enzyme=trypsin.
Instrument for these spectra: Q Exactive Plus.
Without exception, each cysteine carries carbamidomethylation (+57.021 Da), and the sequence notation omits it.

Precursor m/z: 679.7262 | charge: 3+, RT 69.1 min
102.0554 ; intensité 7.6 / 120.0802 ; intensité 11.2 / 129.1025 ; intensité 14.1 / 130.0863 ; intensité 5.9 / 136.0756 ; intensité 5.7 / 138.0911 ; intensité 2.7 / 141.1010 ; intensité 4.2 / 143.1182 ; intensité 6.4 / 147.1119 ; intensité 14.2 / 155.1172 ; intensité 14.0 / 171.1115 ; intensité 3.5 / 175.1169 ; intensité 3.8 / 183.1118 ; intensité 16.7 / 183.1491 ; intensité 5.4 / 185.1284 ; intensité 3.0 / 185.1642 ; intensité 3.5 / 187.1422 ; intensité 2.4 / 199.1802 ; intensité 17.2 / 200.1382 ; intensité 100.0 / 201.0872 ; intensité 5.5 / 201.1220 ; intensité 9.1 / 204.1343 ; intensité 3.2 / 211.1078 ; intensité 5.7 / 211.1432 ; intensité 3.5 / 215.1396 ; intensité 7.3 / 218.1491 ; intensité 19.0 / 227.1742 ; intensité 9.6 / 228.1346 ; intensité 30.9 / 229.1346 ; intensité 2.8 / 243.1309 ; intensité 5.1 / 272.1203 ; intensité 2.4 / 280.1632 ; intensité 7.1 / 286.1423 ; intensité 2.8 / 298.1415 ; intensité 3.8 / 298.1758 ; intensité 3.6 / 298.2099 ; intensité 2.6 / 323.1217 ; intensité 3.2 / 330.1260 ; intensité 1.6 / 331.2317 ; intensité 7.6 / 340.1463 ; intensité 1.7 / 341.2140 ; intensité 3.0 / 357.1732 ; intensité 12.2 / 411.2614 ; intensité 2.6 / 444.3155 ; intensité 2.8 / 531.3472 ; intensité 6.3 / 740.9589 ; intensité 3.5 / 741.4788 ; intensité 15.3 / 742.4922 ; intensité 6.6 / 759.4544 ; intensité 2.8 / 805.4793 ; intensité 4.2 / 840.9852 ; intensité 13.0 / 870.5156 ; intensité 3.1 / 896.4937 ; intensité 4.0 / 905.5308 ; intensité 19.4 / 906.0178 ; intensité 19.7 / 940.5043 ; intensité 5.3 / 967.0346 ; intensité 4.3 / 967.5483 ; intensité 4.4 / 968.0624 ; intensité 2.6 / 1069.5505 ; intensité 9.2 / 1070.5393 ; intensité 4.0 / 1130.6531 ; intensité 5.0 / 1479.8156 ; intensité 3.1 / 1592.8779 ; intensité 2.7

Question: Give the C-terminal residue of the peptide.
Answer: K, lysine.

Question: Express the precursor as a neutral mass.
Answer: 2036.157 Da, calculated as (m/z − 1.00728) × 3.

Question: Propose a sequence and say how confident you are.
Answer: NLEAEILRDIEPISLLAK (0.99)

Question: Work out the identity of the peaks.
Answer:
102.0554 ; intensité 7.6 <imm. E> / 120.0802 ; intensité 11.2 <?> / 129.1025 ; intensité 14.1 <y1-18> / 130.0863 ; intensité 5.9 <y1-17> / 136.0756 ; intensité 5.7 <?> / 138.0911 ; intensité 2.7 <?> / 141.1010 ; intensité 4.2 <?> / 143.1182 ; intensité 6.4 <?> / 147.1119 ; intensité 14.2 <y1> / 155.1172 ; intensité 14.0 <?> / 171.1115 ; intensité 3.5 <?> / 175.1169 ; intensité 3.8 <?> / 183.1118 ; intensité 16.7 <?> / 183.1491 ; intensité 5.4 <PI-28 internal> / 185.1284 ; intensité 3.0 <LA internal> / 185.1642 ; intensité 3.5 <?> / 187.1422 ; intensité 2.4 <?> / 199.1802 ; intensité 17.2 <IL-28 internal> / 200.1382 ; intensité 100.0 <a2> / 201.0872 ; intensité 5.5 <EA internal> / 201.1220 ; intensité 9.1 <y2-17> / 204.1343 ; intensité 3.2 <?> / 211.1078 ; intensité 5.7 <b2-17> / 211.1432 ; intensité 3.5 <PI internal> / 215.1396 ; intensité 7.3 <LE-28 internal> / 218.1491 ; intensité 19.0 <y2> / 227.1742 ; intensité 9.6 <IL internal> / 228.1346 ; intensité 30.9 <b2> / 229.1346 ; intensité 2.8 <?> / 243.1309 ; intensité 5.1 <LE internal> / 272.1203 ; intensité 2.4 <?> / 280.1632 ; intensité 7.1 <PIS-18 internal> / 286.1423 ; intensité 2.8 <?> / 298.1415 ; intensité 3.8 <?> / 298.1758 ; intensité 3.6 <PIS internal> / 298.2099 ; intensité 2.6 <LLA internal> / 323.1217 ; intensité 3.2 <?> / 330.1260 ; intensité 1.6 <EAE internal> / 331.2317 ; intensité 7.6 <y3> / 340.1463 ; intensité 1.7 <b3-17> / 341.2140 ; intensité 3.0 <?> / 357.1732 ; intensité 12.2 <b3> / 411.2614 ; intensité 2.6 <?> / 444.3155 ; intensité 2.8 <y4> / 531.3472 ; intensité 6.3 <y5> / 740.9589 ; intensité 3.5 <y13^2+> / 741.4788 ; intensité 15.3 <y7> / 742.4922 ; intensité 6.6 <?> / 759.4544 ; intensité 2.8 <?> / 805.4793 ; intensité 4.2 <y14^2+> / 840.9852 ; intensité 13.0 <y15^2+> / 870.5156 ; intensité 3.1 <y8> / 896.4937 ; intensité 4.0 <y16-18^2+> / 905.5308 ; intensité 19.4 <y16^2+> / 906.0178 ; intensité 19.7 <?> / 940.5043 ; intensité 5.3 <?> / 967.0346 ; intensité 4.3 <?> / 967.5483 ; intensité 4.4 <?> / 968.0624 ; intensité 2.6 <?> / 1069.5505 ; intensité 9.2 <?> / 1070.5393 ; intensité 4.0 <?> / 1130.6531 ; intensité 5.0 <?> / 1479.8156 ; intensité 3.1 <?> / 1592.8779 ; intensité 2.7 <?>

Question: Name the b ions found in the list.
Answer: b2 and b3.

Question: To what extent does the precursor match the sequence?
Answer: The m/z should be 679.7245 in theory, so the error is +2.5 ppm.